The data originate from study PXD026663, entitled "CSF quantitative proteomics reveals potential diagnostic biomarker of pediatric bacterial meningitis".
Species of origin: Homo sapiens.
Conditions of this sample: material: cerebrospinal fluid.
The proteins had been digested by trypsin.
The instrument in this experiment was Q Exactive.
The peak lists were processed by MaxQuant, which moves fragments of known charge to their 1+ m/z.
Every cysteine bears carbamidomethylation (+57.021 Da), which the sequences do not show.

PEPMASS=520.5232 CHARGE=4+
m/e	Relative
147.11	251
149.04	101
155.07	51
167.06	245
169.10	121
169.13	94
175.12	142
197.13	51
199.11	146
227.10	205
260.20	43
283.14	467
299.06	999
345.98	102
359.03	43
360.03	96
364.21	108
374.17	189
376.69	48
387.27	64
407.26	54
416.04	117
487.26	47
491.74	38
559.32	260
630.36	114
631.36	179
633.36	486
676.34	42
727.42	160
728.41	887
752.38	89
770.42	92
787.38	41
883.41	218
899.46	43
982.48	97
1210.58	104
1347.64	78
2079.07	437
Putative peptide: VPEARPNSMVVEHPEFLK, probable
Taxon: Homo sapiens
Assigned peaks: 147.11 [y1], 169.13 [a2], 197.13 [b2], 260.20 [y2], 407.26 [y3], 491.74 [b9++], 633.36 [y5], 770.42 [y6], 899.46 [y7], 982.48 [b9], 2079.07 [prec]